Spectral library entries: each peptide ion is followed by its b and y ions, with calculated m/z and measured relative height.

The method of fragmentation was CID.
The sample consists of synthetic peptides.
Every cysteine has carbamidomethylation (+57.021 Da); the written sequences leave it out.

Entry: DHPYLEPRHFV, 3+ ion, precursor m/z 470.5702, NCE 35
127.050 : 1 = b2 2+
175.577 : 2 = b3 2+
253.093 : 4634 = b2
257.108 : 19 = b4 2+
265.155 : 695 = y2
279.661 : 17 = y4 2+
313.650 : 15 = b5 2+
328.187 : 5747 = y5 2+
350.146 : 66 = b3
378.172 : 95 = b6 2+
392.709 : 162 = y6 2+
402.214 : 96 = y3
426.698 : 174 = b7 2+
449.251 : 559 = y7 2+
504.749 : 231 = b8 2+
513.209 : 180 = b4
530.782 : 479 = y8 2+
558.315 : 66 = y4
573.278 : 1621 = b9 2+
579.309 : 10000 = y9 2+
626.293 : 335 = b5
646.812 : 1287 = b10 2+
655.367 : 3101 = y5
755.336 : 1934 = b6
784.410 : 267 = y6
852.389 : 3 = b7
897.494 : 460 = y7
1008.490 : 24 = b8
1060.557 : 63 = y8

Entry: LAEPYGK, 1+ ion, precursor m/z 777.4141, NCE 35
367.198 : 645 = y3
464.250 : 10000 = y4
574.287 : 720 = b5
593.293 : 532 = y5
631.309 : 3191 = b6
664.330 : 435 = y6

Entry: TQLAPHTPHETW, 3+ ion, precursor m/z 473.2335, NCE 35
205.097 : 307 = y1
230.114 : 1604 = b2
306.145 : 267 = y2
324.677 : 229 = b6 2+
335.153 : 32 = y5 2+
343.198 : 291 = b3
375.201 : 150 = b7 2+
385.677 : 72 = y6 2+
414.235 : 103 = b4
423.727 : 65 = b8 2+
435.187 : 163 = y3
454.206 : 276 = y7 2+
492.257 : 388 = b9 2+
502.733 : 1354 = y8 2+
511.287 : 34 = b5
538.251 : 674 = y9 2+
556.778 : 417 = b10 2+
572.246 : 157 = y4
594.793 : 10000 = y10 2+
607.302 : 542 = b11 2+
648.346 : 31 = b6
658.823 : 162 = y11 2+
669.299 : 208 = y5
749.394 : 15 = b7
770.347 : 229 = y6
846.447 : 12 = b8
907.406 : 16 = y7
983.506 : 1 = b9
1004.458 : 69 = y8
1075.496 : 4 = y9

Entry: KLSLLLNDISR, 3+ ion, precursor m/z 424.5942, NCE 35
165.113 : 16 = b3 2+
175.119 : 382 = y1
188.121 : 59 = y3 2+
242.186 : 92 = b2
245.635 : 106 = y4 2+
262.151 : 985 = y2
278.197 : 223 = b5 2+
302.656 : 978 = y5 2+
329.218 : 268 = b3
334.739 : 10000 = b6 2+
359.198 : 934 = y6 2+
375.235 : 732 = y3
391.760 : 632 = b7 2+
415.740 : 723 = y7 2+
442.302 : 456 = b4
449.274 : 757 = b8 2+
472.282 : 97 = y8 2+
490.262 : 847 = y4
505.816 : 424 = b9 2+
549.332 : 133 = b10 2+
555.386 : 1807 = b5
572.340 : 252 = y10 2+
604.305 : 1217 = y5
668.471 : 715 = b6
717.389 : 122 = y6
782.513 : 47 = b7
897.540 : 114 = b8

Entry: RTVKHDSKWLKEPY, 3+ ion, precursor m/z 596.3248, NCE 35
182.081 : 605 = y1
243.163 : 209 = b4 2+
258.156 : 112 = b2
279.134 : 4414 = y2
325.181 : 112 = y5 2+
357.224 : 208 = b3
369.206 : 1591 = b6 2+
408.177 : 386 = y3
412.722 : 844 = b7 2+
418.221 : 268 = y6 2+
476.770 : 3586 = b8 2+
482.269 : 1212 = y7 2+
485.319 : 1470 = b4
525.785 : 3003 = y8 2+
536.271 : 2219 = y4
569.809 : 1682 = b9 2+
583.298 : 635 = y9 2+
622.378 : 404 = b5
626.352 : 2062 = b10 2+
649.356 : 533 = y5
690.399 : 2798 = b11 2+
737.405 : 3186 = b6
754.920 : 10000 = b12 2+
765.409 : 255 = y12 2+
803.447 : 347 = b13 2+
824.437 : 344 = b7
835.435 : 1271 = y6
952.532 : 315 = b8
963.530 : 462 = y7
1050.562 : 361 = y8
1138.612 : 78 = b9
1165.589 : 88 = y9
1251.696 : 89 = b10

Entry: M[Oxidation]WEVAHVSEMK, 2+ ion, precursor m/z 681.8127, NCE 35
278.153 : 3599 = y2
297.152 : 457 = y5 2+
334.122 : 3159 = b2
365.681 : 642 = y6 2+
401.200 : 579 = y7 2+
407.196 : 870 = y3
435.202 : 1097 = b7 2+
463.165 : 6387 = b3
478.718 : 1160 = b8 2+
494.228 : 5278 = y4
515.255 : 1334 = y9 2+
543.240 : 1855 = b9 2+
562.233 : 2900 = b4
593.296 : 4011 = y5
608.295 : 2656 = y10 2+
608.760 : 2385 = b10 2+
633.270 : 2979 = b5
730.355 : 5659 = y6
770.329 : 3020 = b6
801.392 : 10000 = y7
869.397 : 3906 = b7
900.461 : 8872 = y8
956.429 : 715 = b8
1029.503 : 5791 = y9
1085.472 : 5112 = b9
1215.583 : 2578 = y10
1216.513 : 4246 = b10

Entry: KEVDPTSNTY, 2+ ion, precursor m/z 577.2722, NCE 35
182.081 : 1761 = y1
258.145 : 254 = b2
283.129 : 1547 = y2
285.150 : 12 = b5 2+
357.213 : 2432 = b3
379.190 : 453 = b7 2+
397.172 : 594 = y3
436.211 : 92 = b8 2+
472.240 : 7158 = b4
484.204 : 707 = y4
486.735 : 10000 = b9 2+
585.251 : 72 = y5
670.341 : 1604 = b6
682.304 : 5161 = y6
757.373 : 1561 = b7
797.331 : 2969 = y7
871.416 : 2559 = b8
896.400 : 214 = y8
972.463 : 5435 = b9
1025.442 : 28 = y9

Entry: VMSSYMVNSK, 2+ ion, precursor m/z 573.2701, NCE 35
231.116 : 2163 = b2
234.145 : 236 = y2
318.148 : 522 = b3
348.188 : 991 = y3
371.184 : 51 = y6 2+
405.180 : 159 = b4
414.700 : 228 = y7 2+
447.256 : 1115 = y4
458.216 : 201 = y8 2+
523.736 : 582 = y9 2+
568.244 : 78 = b5
578.297 : 88 = y5
699.284 : 349 = b6
741.360 : 1155 = y6
798.352 : 576 = b7
828.392 : 1730 = y7
912.395 : 147 = b8
915.424 : 10000 = y8
999.427 : 797 = b9
1046.464 : 302 = y9